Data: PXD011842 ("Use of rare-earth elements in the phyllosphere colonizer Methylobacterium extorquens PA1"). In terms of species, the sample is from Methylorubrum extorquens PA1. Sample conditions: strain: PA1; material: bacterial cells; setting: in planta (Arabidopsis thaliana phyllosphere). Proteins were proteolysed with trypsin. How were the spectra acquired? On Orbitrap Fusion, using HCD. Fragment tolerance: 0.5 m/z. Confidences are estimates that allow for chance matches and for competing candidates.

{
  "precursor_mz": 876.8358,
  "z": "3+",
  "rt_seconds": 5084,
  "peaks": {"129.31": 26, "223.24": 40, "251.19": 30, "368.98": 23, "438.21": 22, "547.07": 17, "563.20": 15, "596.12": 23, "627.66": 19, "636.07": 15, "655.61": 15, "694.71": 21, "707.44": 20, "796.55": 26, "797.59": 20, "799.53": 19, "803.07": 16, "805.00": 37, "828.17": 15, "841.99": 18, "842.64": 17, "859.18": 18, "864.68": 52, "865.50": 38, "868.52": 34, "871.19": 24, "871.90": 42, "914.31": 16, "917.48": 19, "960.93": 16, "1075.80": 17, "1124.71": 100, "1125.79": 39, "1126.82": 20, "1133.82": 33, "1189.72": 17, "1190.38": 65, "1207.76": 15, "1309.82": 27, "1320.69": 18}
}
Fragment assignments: 1124.71 (y12), 563.20 (y12++), 1309.82 (y14 +GK), 655.61 (y14++), 868.52 (y18++), 917.48 (y19++ +P), 1075.80 (y22++ +FVA), 1189.72 (y24++ +ID), 251.19 (b2 +HL), 796.55 (b7), 707.44 (b6-H2O), 841.99 (b16-H2O++), 223.24 (a2), 871.19 (precursor-H2O+++), 1125.79 (y12 isotope)
Top candidate: HLIDFVAPEALIGKPVVLTATGGGPR [strong]
Modifications: none; Monoisotopic mass: 2627.4799 Da; Mass error: +2.2 ppm; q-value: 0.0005; Source protein: NAD(P)H-dependent FMN reductase (ssuE, A0A2N9ANN1); Position in protein: 91-116; Species: Methylorubrum extorquens; Observed mass: 2627.486 Da; Residues whose order the peaks leave open: H1-L2, I3-D4, F5-A7, E9-I12, G13-K14, P15-R26